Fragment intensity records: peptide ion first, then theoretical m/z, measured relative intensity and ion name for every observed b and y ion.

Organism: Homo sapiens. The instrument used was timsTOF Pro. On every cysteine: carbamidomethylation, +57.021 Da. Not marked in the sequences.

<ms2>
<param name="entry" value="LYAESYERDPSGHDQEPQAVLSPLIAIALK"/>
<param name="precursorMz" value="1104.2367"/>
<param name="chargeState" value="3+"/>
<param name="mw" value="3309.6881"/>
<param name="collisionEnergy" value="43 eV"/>
<moz>515.355 717.458 838.576 939.400 1000.562 1038.692 1127.500 1137.009</moz>
<int>460 575 469 743 796 628 1000 770</int>
<ion>"y5" "y14(2+)" "y8" "b16(2+)" "y19(2+)" "y10" "b9" "b20(2+)"</ion>
</ms2>

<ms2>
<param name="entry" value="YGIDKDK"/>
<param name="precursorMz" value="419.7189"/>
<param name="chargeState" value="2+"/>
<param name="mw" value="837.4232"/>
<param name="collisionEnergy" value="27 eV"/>
<moz>262.140 390.235 505.262 618.346 675.367 692.325</moz>
<int>528 652 1000 444 354 219</int>
<ion>"y2" "y3" "y4" "y5" "y6" "b6"</ion>
</ms2>

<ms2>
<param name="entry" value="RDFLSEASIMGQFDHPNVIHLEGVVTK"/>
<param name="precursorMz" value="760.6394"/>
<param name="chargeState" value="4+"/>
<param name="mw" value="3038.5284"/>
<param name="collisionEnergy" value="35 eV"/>
<moz>347.229 410.203 441.756 453.719 503.319 510.261 532.288 604.292 619.320 632.361 653.380 721.909 745.445 748.362 779.423 819.400 852.957 882.504 906.432 916.986 945.497 995.588 1011.017 1019.516 1022.981 1079.523 1094.657 1111.075 1146.594 1150.556 1204.594 1211.115 1305.753</moz>
<int>460 624 588 628 403 664 363 407 965 358 310 456 372 208 305 473 487 416 1000 190 549 195 894 434 301 398 252 544 412 518 398 265 257</int>
<ion>"y3" "b7(2+)" "y8(2+)" "b8(2+)" "y5" "b9(2+)" "b4" "b11(2+)" "b5" "y6" "y12(2+)" "y13(2+)" "y7" "b6" "y14(2+)" "b7" "y15(2+)" "y8" "b8" "y16(2+)" "y17(2+)" "y9" "y18(2+)" "b9" "b18(2+)" "b19(2+)" "y10" "y20(2+)" "y21(2+)" "b10" "b21(2+)" "y22(2+)" "y12"</ion>
</ms2>

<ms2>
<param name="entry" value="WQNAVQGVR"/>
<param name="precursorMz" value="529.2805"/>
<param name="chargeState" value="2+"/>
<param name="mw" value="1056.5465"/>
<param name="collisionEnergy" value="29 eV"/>
<moz>315.145 331.209 459.267 500.225 558.336 629.373 743.416 871.474 883.442</moz>
<int>847 556 1000 208 243 903 257 201 361</int>
<ion>"b2" "y3" "y4" "b4" "y5" "y6" "y7" "y8" "b8"</ion>
</ms2>

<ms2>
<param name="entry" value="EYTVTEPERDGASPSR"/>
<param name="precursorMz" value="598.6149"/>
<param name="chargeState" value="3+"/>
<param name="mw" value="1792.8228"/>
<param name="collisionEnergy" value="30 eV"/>
<moz>536.263 574.294 600.784 651.308 689.321 700.842 718.320 751.366 832.897</moz>
<int>582 556 941 1000 203 549 386 863 444</int>
<ion>"y10(2+)" "y6" "y11(2+)" "y12(2+)" "y7" "y13(2+)" "b13(2+)" "y14(2+)" "y15(2+)"</ion>
</ms2>

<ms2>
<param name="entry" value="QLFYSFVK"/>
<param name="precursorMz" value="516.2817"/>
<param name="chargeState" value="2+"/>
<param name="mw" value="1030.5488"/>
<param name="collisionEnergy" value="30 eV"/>
<moz>246.181 393.250 480.282 643.345 790.413 903.497</moz>
<int>333 495 480 377 784 1000</int>
<ion>"y2" "y3" "y4" "y5" "y6" "y7"</ion>
</ms2>

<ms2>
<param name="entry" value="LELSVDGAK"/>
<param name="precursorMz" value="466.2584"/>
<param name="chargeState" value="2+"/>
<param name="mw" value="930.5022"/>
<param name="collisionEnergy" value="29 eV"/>
<moz>243.134 275.171 356.218 390.198 489.267 576.299 689.383 818.425</moz>
<int>196 270 310 148 168 1000 531 386</int>
<ion>"b2" "y3" "b3" "y4" "y5" "y6" "y7" "y8"</ion>
</ms2>